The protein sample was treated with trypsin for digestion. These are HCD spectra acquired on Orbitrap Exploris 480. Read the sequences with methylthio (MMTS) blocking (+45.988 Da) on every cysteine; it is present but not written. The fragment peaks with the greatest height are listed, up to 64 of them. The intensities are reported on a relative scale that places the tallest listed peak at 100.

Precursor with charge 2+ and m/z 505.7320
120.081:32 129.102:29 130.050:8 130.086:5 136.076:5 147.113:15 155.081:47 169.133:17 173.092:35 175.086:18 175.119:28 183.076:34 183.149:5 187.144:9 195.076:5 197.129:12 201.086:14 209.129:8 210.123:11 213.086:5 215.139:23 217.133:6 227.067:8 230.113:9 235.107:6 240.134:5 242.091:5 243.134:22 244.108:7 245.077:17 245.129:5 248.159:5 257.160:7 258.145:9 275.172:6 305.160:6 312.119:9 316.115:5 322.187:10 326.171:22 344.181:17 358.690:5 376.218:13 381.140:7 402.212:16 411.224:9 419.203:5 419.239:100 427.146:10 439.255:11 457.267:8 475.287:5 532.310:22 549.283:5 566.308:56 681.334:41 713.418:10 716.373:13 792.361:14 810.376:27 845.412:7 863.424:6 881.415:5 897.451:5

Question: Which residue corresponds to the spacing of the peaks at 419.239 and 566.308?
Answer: Peak-to-peak difference 147.069; matches phenylalanine (F), residue mass 147.068.

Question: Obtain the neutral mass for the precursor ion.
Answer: First m/z − 1.00728, then × 2: 1009.449 Da.

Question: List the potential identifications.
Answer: EAEDFPFR (99%)

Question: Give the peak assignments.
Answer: {"120.081": "immonium F", "173.092": "a2", "175.119": "y1", "183.076": "b2-H2O", "201.086": "b2", "217.133": "internal FP-CO", "227.067": "internal ED-H2O", "245.077": "internal ED", "245.129": "internal FP", "305.160": "y2-NH3", "312.119": "b3-H2O", "316.115": "internal AED", "322.187": "y2", "402.212": "y3-NH3", "419.239": "y3", "427.146": "b4-H2O", "549.283": "y4-NH3", "566.308": "y4", "681.334": "y5", "792.361": "y6-H2O", "810.376": "y6", "881.415": "y7"}

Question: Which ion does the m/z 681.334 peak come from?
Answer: The peak at m/z 681.334 belongs to y5, i.e. the last 5 residues (DFPFR), charge 1+.